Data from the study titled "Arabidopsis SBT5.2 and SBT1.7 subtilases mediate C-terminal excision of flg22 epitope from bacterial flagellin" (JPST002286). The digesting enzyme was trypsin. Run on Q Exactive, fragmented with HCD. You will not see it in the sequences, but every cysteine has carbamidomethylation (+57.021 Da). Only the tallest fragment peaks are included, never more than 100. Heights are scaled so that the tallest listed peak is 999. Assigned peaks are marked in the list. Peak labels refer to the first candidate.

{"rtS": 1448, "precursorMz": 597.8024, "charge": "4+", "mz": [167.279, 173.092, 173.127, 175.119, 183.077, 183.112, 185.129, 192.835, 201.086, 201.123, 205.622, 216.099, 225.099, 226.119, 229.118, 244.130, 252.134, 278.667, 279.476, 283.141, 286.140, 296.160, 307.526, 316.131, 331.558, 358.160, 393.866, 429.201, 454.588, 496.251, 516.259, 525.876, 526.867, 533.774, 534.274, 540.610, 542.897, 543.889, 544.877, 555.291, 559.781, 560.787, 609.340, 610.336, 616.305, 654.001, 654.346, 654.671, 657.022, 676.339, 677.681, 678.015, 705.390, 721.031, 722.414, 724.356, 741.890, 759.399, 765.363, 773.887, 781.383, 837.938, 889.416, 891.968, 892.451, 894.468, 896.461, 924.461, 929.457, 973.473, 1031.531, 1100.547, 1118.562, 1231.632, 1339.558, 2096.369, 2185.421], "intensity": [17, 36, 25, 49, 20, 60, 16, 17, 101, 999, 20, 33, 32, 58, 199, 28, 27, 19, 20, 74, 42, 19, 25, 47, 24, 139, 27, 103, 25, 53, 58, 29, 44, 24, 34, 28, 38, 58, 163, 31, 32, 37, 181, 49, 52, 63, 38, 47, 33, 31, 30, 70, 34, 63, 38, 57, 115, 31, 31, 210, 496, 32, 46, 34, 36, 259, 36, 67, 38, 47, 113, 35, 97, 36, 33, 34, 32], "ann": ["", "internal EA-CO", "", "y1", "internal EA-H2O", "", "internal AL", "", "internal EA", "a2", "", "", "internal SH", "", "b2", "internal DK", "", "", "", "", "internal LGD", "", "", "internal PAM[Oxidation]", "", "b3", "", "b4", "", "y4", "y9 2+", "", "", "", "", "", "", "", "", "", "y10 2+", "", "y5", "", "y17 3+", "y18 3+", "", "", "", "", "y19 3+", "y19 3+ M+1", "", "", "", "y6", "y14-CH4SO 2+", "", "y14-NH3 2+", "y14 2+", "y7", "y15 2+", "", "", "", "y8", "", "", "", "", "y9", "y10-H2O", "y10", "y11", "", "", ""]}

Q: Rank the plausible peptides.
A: DIEALGDKPAM[Oxidation]ISHIGDISYAR, probability 0.99

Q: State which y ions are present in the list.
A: y1, y4, y5, y6, y7, y8, y9, y10, y11, y14, y15, y17, y18 and y19.